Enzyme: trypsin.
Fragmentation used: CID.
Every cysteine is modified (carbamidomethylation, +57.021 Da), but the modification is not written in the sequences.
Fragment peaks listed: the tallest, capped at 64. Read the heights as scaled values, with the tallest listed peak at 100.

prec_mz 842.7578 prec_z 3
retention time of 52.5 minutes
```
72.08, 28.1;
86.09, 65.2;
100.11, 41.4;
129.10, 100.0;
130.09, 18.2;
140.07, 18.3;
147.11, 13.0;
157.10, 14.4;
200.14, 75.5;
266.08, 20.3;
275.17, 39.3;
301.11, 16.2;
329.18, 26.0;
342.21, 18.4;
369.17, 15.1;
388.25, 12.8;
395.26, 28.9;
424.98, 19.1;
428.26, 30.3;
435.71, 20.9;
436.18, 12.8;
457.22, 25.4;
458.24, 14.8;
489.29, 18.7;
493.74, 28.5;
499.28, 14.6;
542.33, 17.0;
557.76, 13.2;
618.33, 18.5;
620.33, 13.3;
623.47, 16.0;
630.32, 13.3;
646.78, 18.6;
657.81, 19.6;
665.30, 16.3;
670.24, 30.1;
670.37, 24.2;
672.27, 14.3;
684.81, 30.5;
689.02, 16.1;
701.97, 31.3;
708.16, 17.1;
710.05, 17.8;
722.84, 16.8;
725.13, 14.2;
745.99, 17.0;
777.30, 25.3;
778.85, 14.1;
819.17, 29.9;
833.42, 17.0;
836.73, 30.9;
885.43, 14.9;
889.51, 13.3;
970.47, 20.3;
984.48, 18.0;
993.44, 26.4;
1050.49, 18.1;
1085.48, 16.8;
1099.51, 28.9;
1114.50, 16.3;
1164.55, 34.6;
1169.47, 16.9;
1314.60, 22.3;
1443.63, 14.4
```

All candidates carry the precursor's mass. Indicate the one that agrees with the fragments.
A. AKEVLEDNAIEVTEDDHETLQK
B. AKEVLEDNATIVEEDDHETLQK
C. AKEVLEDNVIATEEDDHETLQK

A
Matched ions (b and y): 15 for A, 13 for B and 12 for C.

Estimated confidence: good
Ions assigned: y1-18 at 129.10, b2 at 200.14, imm L/I at 86.09, y2 at 275.17, p-18^3+ at 836.73, b4 at 428.26, y19^2+ at 1099.51, imm V at 72.08, y17^2+ at 993.44, b3 at 329.18, VLED internal at 457.22, b6 at 670.37, y11 at 1314.60, y7^2+ at 435.71, b9 at 970.47, y11^2+ at 657.81, y4 at 489.29, y5 at 618.33, y9 at 1114.50, y12 at 1443.63, y9^2+ at 557.76, y1 at 147.11, y3 at 388.25